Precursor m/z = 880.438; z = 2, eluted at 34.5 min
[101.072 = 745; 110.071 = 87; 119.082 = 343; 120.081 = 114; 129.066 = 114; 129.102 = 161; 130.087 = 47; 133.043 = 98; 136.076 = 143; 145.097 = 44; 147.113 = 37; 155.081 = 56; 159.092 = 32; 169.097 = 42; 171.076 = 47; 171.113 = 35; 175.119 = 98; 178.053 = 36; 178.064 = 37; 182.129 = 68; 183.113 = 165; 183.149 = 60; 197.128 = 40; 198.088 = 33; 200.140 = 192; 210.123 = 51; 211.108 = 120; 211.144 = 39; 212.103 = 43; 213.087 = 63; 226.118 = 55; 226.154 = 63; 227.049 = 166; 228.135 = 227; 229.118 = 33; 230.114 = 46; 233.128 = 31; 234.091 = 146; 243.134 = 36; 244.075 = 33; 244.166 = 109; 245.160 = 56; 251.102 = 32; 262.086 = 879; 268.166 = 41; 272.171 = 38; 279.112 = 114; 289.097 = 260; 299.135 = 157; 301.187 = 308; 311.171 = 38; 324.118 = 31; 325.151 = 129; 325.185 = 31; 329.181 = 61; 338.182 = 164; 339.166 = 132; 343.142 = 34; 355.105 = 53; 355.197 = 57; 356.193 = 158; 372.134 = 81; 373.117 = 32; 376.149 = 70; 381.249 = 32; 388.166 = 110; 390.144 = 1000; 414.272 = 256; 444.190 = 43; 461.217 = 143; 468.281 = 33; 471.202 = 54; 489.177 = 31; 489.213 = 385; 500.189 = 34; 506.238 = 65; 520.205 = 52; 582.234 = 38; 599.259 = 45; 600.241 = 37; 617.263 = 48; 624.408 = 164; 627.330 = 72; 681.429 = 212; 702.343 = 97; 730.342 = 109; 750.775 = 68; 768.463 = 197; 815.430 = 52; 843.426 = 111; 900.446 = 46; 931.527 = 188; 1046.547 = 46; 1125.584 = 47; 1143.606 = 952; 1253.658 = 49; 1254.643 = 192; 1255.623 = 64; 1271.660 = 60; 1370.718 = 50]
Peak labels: y1 at 147.11, y2 at 244.17, y3 at 301.19, y4 at 414.27, y6 at 624.41, y7 at 681.43, y8 at 768.46, y9 at 931.53, y10 at 1046.55, y11 at 1143.61, y12 at 1271.66, b2 at 262.09, b3 at 390.14, b4 at 489.21, y1-H2O at 129.10, y1-NH3 at 130.09, y2-H2O at 226.15, y12-H2O at 1253.66, y12-NH3 at 1254.64, y12-H2O^2 at 627.33, b2-H2O at 244.08, b3-H2O at 372.13, b3-NH3 at 373.12, b4-H2O at 471.20, b5-H2O at 599.26, b5-NH3 at 600.24, a2 at 234.09, a4 at 461.22, int(GP) at 155.08, int(LG) at 171.11, int(PI-CO) at 183.15, int(QV-CO) at 200.14, int(PI) at 211.14, int(PD) at 213.09, int(QP) at 226.12, int(QV) at 228.14, int(YS) at 251.10, int(GPI) at 268.17, int(C[Carbamidomethyl]Q) at 289.10, int(VQP) at 325.19, int(SGPI) at 355.20, int(QVQ) at 356.19, int(PDY) at 376.15, int(GPIL) at 381.25, int(C[Carbamidomethyl]QV) at 388.17, int(PDYSG) at 520.21, imm. Q at 101.07, imm. C(cam) at 133.04, imm. Y at 136.08
Leading candidate: TC[Carbamidomethyl]QVQPDYSGPILGPK
Confidence: 99%
Elemental formula: C77H122N20O25S
Matched intensity: 69%
Bond coverage: 13 of 15
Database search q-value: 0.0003

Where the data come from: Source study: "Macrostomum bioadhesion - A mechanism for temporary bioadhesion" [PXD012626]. This one is from Macrostomum lignano. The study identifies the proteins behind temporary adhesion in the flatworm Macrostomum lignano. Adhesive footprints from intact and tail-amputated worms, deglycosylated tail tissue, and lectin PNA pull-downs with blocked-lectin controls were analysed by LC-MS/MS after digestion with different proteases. Recorded for this sample: strain: DV1. Proteolysis was carried out with trypsin. Recorded with HCD fragmentation (instrument: Q Exactive).